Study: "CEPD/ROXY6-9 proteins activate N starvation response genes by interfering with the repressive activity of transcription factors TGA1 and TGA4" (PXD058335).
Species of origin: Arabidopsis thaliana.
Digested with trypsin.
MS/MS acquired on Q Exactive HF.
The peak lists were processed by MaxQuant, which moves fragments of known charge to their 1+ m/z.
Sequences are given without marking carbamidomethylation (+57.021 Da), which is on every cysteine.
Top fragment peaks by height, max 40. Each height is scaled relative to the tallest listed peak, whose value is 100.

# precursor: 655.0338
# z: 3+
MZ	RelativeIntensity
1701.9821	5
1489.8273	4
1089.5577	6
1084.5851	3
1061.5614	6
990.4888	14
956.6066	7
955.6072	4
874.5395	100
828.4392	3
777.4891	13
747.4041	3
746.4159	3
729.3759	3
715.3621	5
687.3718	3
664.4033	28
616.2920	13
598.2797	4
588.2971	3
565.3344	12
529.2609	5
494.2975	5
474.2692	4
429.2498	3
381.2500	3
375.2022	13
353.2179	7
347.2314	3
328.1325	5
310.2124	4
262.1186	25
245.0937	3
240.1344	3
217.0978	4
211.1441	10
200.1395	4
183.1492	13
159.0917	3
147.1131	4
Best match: FNIVSKDEGVPLVAFSLK
Chance of being right: 99%
Could also be: none
Modified residues: none; Formula: C92H147N21O26; Monoisotopic mass: 1962.0826 Da; Precursor error: -1.5 ppm; Share of listed intensity explained: 76%; Neutral mass: 1962.080 Da
Ion assignments: 147.1131: y1, 183.1492: internal-PL-CO, 211.1441: internal-PL, 245.0937: b2-NH3, 262.1186: b2, 310.2124: internal-VPL, 347.2314: y3, 375.2022: b3, 381.2500: internal-PLVA, 474.2692: b4, 494.2975: y4, 565.3344: y5, 664.4033: y6, 777.4891: y7, 874.5395: y8, 990.4888: b9, 1061.5614: a10, 1089.5577: b10, 1489.8273: y14, 1701.9821: y16